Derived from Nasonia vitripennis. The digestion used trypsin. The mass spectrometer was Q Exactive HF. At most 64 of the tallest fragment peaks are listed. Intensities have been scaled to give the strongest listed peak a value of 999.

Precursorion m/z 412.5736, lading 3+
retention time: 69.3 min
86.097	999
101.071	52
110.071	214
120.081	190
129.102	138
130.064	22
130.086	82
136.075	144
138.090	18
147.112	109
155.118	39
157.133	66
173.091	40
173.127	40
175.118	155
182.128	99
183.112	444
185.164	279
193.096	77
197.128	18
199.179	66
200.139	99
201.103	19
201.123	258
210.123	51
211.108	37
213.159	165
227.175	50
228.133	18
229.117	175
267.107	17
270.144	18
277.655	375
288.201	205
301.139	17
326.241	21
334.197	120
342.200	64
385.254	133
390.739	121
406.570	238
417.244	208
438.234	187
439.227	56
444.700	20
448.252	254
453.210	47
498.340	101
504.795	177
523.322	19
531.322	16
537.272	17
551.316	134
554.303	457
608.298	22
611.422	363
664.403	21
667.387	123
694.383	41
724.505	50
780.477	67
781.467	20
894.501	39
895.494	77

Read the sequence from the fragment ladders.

The precursor m/z of 412.5736 at charge 3+ translates to a neutral mass of 1234.699 Da.

The y ladder begins at 19.018 (water plus a proton) and is read from the C-terminus:
y1 175.118: +156.100 = R
y2 288.201: +113.083 = L/I
y3 417.244: +129.043 = E
y4 554.303: +137.059 = H
y5 667.387: +113.084 = L/I
y6 780.477: +113.090 = L/I
y7 895.494: +115.017 = D
From the last y ion up to MH+: 340.21 = an unassigned stretch

From these steps alone: [gap 340.21]DLLHELR. L is written for L/I.

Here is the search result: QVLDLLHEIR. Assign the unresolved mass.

340.21: QVL, 340.211 by calculation
Its calculated mass is 1234.703 Da, and the precursor gives 1234.699.

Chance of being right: 99%
Fragment annotation: 86.097 imm. L/I, 101.071 a1, 110.071 imm. H, 175.118 y1, 199.179 internal-LL-CO, 200.139 a2, 201.123 internal-LD-CO, 210.123 b2-H2O, 211.108 b2-NH3, 227.175 internal-LL, 228.133 b2, 229.117 internal-LD, 267.107 internal-HE, 277.655 y4²⁺, 288.201 y2, 334.197 y5²⁺, 342.200 internal-LDL, 390.739 y6²⁺, 406.570 prec-H2O³⁺, 417.244 y3, 438.234 b4-H2O, 448.252 y7²⁺, 504.795 y8²⁺, 537.272 y4-NH3, 551.316 b5-H2O, 554.303 y4, 664.403 b6-H2O, 667.387 y5, 780.477 y6, 895.494 y7
Probably co-isolated: VLLLPIR [z=2] - 213.159 b2, 326.241 b3, 385.254 y3, 498.340 y4, 611.422 y5, 724.505 y6